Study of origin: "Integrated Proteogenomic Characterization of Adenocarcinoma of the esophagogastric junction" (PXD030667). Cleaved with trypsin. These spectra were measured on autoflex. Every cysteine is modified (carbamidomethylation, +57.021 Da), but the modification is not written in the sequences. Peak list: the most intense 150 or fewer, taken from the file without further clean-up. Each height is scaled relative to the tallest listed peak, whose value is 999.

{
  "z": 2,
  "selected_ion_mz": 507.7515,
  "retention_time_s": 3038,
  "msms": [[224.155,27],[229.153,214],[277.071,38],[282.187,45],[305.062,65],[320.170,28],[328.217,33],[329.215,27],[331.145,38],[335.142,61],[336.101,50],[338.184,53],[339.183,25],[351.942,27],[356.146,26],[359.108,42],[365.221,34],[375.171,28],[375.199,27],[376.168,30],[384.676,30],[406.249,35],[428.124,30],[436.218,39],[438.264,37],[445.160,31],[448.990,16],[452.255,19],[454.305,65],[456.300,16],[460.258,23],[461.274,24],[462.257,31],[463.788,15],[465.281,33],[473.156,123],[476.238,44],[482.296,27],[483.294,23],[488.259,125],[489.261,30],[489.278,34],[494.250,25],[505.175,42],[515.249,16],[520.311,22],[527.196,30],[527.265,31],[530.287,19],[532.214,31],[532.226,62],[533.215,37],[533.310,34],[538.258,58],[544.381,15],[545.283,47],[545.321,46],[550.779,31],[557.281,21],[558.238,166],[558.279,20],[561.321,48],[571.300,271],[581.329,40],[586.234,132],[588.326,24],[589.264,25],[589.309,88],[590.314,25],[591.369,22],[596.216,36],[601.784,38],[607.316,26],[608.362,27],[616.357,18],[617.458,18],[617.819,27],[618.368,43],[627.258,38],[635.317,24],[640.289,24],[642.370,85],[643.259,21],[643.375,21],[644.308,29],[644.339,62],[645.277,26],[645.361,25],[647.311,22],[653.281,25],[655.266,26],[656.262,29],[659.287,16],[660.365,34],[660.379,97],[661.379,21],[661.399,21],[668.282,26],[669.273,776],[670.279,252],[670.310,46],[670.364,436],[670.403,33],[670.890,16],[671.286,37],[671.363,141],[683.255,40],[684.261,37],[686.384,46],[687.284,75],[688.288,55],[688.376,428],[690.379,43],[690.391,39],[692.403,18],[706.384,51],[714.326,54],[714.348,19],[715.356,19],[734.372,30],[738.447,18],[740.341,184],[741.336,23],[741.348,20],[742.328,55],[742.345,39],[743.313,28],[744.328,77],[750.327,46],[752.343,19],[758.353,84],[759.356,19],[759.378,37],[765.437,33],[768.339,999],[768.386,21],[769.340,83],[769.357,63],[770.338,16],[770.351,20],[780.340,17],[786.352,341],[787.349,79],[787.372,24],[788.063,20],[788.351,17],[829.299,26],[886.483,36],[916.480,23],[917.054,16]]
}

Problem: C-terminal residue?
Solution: Leucine or isoleucine (L/I)

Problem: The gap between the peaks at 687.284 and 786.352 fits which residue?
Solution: It works out to 99.068, which fits valine (V) (residue mass 99.068).

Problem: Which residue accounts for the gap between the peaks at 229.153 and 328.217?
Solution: The match is valine (V): gap 99.064, residue mass 99.068.

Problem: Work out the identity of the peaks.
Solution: {"768.339": "b7-H2O", "669.273": "b6-H2O", "688.376": "b7-H3PO4", "786.352": "b7", "670.279": "b6-H2O iso1", "229.153": "y2", "558.238": "a5", "586.234": "b5", "488.259": "b5-H3PO4", "473.156": "b4", "589.309": "b6-H3PO4", "758.353": "a7", "769.340": "b7-H2O iso1", "787.349": "b7 iso1", "687.284": "b6", "305.062": "b2", "335.142": "b6-H2O^2", "688.288": "b6 iso1", "277.071": "a2", "328.217": "y3", "445.160": "a4", "489.261": "b5-H3PO4 iso1", "384.676": "b7-H2O^2", "375.171": "b4-H3PO4", "482.296": "PALTV internal", "590.314": "b6-H3PO4 iso1", "759.356": "a7 iso1", "788.351": "b7 iso2", "770.338": "b7-H2O iso2", "659.287": "a6"}

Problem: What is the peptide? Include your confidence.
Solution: HS[+79.9663]PALTVPL [almost certain, 99%]

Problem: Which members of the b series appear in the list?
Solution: b2, b4, b5, b6 and b7.

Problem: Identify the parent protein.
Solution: Protein CBFA2T2 (CBFA2T2, O43439), residues 269 to 277.

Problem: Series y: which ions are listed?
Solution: y2 and y3.

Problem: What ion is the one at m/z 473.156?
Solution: It is b4 at m/z 473.156: the first 4 residues (HSPA), charge 1+.